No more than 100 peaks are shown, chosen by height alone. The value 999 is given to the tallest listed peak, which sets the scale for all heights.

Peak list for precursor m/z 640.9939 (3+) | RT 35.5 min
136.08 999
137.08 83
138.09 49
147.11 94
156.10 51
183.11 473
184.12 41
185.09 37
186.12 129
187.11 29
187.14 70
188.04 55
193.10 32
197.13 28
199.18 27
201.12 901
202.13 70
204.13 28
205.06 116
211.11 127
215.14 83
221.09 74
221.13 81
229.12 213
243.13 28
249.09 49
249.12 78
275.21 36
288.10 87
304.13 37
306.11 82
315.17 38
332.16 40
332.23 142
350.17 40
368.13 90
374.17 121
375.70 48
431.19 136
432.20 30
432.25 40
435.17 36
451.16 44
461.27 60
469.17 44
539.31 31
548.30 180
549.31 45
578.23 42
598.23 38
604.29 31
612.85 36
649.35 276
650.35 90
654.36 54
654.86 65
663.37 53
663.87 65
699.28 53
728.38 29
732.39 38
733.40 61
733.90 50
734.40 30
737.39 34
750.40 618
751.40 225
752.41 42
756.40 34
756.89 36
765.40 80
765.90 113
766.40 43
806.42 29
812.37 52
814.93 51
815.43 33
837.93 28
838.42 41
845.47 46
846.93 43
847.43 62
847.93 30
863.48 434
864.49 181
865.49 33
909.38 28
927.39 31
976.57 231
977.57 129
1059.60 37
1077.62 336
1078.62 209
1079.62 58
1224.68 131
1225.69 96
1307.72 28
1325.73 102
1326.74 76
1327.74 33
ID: EVYGM(ox)TFTLLTTSEGKK
Probability correct: 99%
Elemental formula: C85H137N19O29S | Monoisotopic mass: 1919.9550 Da | Matched intensity: 88% | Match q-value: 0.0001 | Source protein: Tyrosine--tRNA ligase (tyrS, A3DDC9) | Position in protein: 212-228 | Species: Acetivibrio thermocellus | Measured neutral mass: 1919.960 Da
Labelled peaks:
136.08: imm. Y
137.08: imm. Y 13C
147.11: y1
186.12: internal GK
187.14: internal TL-CO
193.10: internal YG-CO
197.13: internal TL-H2O
201.12: a2
202.13: a2 13C
205.06: internal GM(ox)
211.11: b2-H2O
215.14: internal TL
221.09: internal YG
221.13: internal TF-CO
229.12: b2
249.09: internal M(ox)T
249.12: internal TF
275.21: y2
288.10: internal GM(ox)T-H2O
306.11: internal GM(ox)T
315.17: internal EGK
332.16: internal TFT-H2O
332.23: y3
350.17: internal TFT
368.13: internal YGM(ox)
374.17: b3-H2O
375.70: y7^2+
431.19: b4-H2O
432.20: b4-H2O 13C
432.25: y8^2+
461.27: y4
469.17: internal YGM(ox)T
539.31: y10^2+
548.30: y5
549.31: y5 13C
578.23: b5-H2O
612.85: y11^2+
649.35: y6
650.35: y6 13C
654.36: y12-H2O^2+
654.86: y12-H2O^2+ 13C
663.37: y12^2+
663.87: y12^2+ 13C
732.39: y7-H2O
733.40: y14-CH4SO^2+
733.90: y14-CH4SO^2+ 13C
734.40: y14-CH4SO^2+ 13C2
750.40: y7
751.40: y7 13C
752.41: y7 13C2
756.40: y14-H2O^2+
756.89: y14-H2O^2+ 13C
765.40: y14^2+
765.90: y14^2+ 13C
766.40: y14^2+ 13C2
814.93: y15-CH4SO^2+
815.43: y15-CH4SO^2+ 13C
837.93: y15-H2O^2+
838.42: y15-NH3^2+
845.47: y8-H2O
846.93: y15^2+
847.43: y15^2+ 13C
847.93: y15^2+ 13C2
863.48: y8
864.49: y8 13C
865.49: y8 13C2
927.39: b8-H2O
976.57: y9
977.57: y9 13C
1059.60: y10-H2O
1077.62: y10
1078.62: y10 13C
1079.62: y10 13C2
1224.68: y11
1225.69: y11 13C
1307.72: y12-H2O
1325.73: y12
1326.74: y12 13C
1327.74: y12 13C2

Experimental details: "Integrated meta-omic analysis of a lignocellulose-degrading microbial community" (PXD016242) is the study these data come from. The sample: organism: SEM1b microbial consortium (Ruminiclostridium thermocellum, Coprothermobacter proteolyticus, Methanothermobacter thermautotrophicus and others); material: cells from culture; medium: spruce cellulose medium; time: 23 h. The digestion used trypsin. Data were collected with HCD fragmentation on Q Exactive.